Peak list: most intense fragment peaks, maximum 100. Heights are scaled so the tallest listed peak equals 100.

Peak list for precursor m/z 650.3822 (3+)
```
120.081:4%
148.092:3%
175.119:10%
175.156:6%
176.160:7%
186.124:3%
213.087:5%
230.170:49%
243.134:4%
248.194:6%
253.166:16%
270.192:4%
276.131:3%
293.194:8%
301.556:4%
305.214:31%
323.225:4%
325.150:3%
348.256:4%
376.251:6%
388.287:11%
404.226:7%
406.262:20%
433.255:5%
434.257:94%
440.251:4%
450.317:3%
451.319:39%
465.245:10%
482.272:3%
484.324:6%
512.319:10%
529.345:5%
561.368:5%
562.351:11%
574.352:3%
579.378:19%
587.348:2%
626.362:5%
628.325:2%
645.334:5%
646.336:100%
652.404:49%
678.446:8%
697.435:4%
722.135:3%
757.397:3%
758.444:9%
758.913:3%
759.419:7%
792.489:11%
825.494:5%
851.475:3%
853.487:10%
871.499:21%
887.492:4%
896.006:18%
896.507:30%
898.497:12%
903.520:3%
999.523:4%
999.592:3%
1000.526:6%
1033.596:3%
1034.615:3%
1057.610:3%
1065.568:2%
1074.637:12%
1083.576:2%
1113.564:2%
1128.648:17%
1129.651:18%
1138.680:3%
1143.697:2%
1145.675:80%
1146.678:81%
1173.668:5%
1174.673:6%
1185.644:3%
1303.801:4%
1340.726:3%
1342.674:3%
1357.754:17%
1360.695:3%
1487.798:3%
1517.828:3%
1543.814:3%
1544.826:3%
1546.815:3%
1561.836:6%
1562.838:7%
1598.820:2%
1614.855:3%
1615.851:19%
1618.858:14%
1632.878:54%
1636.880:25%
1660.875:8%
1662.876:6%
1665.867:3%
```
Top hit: [+304.2071]-EPDLRLENVQK[+304.2071]
Estimated probability: 99%
Elemental formula: C73[13C]14H147N19[15N]4O26
Theoretical neutral mass: 1948.1239 Da
Bond coverage: 8 of 10
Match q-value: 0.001
From protein: Secretogranin-2 (Scg2, P10362)
Residues whose order the peaks leave open: P2-D3, L6-E7
Labelled peaks: b3 646.336, b1 434.257, y8^2+ 652.404, y1 451.319, tag ion 305.214, a1 406.262, y2 579.378, b5-NH3 898.497, y2-NH3 562.351, y4 792.489, int(LRLE) 512.319, y10^2+ 758.444, y3 678.446, b4 759.419, y2-H2O 561.368, y8 1303.801, y5-H2O 903.520, y6 1034.615, int(PDLR) 482.272, y7-NH3^2+ 587.348, b3-H2O 628.325

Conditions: Taxonomy: Rattus norvegicus. Conditions of this sample: material: whole brain. The digest was prepared with trypsin. MS/MS on Orbitrap Fusion, fragmentation by HCD.